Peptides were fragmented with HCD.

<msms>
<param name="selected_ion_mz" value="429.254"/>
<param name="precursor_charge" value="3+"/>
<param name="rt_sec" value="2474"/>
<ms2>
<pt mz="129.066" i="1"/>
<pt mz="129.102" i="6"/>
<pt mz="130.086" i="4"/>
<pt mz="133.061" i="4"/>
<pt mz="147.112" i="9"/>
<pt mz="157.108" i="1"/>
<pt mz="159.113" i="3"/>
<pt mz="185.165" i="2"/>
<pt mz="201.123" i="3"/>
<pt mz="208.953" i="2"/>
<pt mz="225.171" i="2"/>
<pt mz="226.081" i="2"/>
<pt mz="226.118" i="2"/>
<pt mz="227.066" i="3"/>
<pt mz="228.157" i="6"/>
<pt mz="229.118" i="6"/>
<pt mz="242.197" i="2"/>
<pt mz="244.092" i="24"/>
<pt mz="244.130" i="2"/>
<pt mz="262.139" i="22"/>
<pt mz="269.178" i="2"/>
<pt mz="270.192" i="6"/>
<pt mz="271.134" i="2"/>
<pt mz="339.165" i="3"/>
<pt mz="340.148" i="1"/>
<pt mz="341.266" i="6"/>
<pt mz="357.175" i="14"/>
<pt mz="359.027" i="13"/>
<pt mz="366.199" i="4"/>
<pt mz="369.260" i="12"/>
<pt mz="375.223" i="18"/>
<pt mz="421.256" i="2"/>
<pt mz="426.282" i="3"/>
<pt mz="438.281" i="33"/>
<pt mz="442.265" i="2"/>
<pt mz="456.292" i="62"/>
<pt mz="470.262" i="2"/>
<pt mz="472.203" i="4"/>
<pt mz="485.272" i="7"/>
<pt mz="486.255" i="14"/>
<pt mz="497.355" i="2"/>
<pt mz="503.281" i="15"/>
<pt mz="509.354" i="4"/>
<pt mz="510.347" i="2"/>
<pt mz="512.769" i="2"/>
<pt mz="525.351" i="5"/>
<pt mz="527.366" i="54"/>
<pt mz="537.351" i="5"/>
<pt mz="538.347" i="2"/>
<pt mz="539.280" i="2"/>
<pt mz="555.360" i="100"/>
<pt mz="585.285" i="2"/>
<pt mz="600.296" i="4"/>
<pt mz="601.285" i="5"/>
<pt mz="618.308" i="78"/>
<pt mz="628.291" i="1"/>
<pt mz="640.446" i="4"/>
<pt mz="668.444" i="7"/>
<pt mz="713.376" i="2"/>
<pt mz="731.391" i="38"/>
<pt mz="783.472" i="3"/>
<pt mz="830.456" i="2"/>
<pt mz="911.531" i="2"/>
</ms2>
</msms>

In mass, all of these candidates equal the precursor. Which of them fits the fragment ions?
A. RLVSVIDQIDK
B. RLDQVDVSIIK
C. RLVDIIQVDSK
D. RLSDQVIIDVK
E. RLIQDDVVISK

A, namely RLVSVIDQIDK. Matched fragment ions of the b and y series: 15 for A, 2 for B, 3 for C, 2 for D and 3 for E.

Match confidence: 99%
Identified fragments:
m/z 129.102: y1-H2O
m/z 130.086: y1-NH3
m/z 147.112: y1
m/z 201.123: internal-ID-CO
m/z 229.118: internal-ID
m/z 242.197: a2
m/z 244.092: internal-DQ
m/z 244.130: y2-H2O
m/z 262.139: y2
m/z 269.178: b5-H2O^2
m/z 270.192: b2
m/z 341.266: a3
m/z 357.175: internal-IDQ
m/z 366.199: y6^2
m/z 369.260: b3
m/z 375.223: y3
m/z 438.281: b4-H2O
m/z 456.292: b4
m/z 470.262: internal-IDQI
m/z 472.203: internal-DQID
m/z 485.272: y4-H2O
m/z 486.255: y4-NH3
m/z 503.281: y4
m/z 527.366: a5
m/z 537.351: b5-H2O
m/z 555.360: b5
m/z 600.296: y5-H2O
m/z 601.285: y5-NH3
m/z 618.308: y5
m/z 640.446: a6
m/z 668.444: b6
m/z 713.376: y6-H2O
m/z 731.391: y6
m/z 783.472: b7
m/z 830.456: y7
m/z 911.531: b8